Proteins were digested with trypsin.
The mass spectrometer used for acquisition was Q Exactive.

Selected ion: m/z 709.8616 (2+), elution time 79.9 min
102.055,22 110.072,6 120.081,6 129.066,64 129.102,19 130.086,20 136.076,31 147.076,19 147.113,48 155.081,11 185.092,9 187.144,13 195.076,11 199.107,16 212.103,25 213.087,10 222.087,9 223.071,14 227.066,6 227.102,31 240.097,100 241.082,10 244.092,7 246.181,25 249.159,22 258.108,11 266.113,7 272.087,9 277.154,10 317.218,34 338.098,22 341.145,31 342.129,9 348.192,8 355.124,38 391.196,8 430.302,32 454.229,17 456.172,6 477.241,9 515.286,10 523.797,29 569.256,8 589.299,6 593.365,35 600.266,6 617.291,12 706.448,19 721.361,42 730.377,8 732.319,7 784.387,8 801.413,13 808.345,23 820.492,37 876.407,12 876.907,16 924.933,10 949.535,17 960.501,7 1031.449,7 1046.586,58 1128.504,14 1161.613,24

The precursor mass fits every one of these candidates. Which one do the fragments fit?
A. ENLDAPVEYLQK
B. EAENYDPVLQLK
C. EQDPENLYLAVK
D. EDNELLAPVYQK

C - EQDPENLYLAVK. Matched b and y ions per candidate: 3 for A, 2 for B, 12 for C and 1 for D.

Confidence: 99%
Assigned peaks:
102.055,a1
129.102,y1-H2O
130.086,y1-NH3
136.076,imm(Y)
147.113,y1
185.092,internal DP-CO
199.107,internal PE-CO
213.087,internal DP
227.102,internal PE
240.097,b2-H2O
241.082,b2-NH3
244.092,internal QD
246.181,y2
249.159,internal LY-CO
258.108,b2
277.154,internal LY
317.218,y3
341.145,internal QDP
342.129,internal DPE
348.192,internal YLA
355.124,b3-H2O
391.196,internal NLY
430.302,y4
454.229,internal PENL
456.172,internal DPEN
515.286,y9-NH3++
523.797,y9++
593.365,y5
617.291,internal PENLY
706.448,y6
730.377,internal PENLYL
808.345,b7-H2O
820.492,y7
949.535,y8
1046.586,y9
1161.613,y10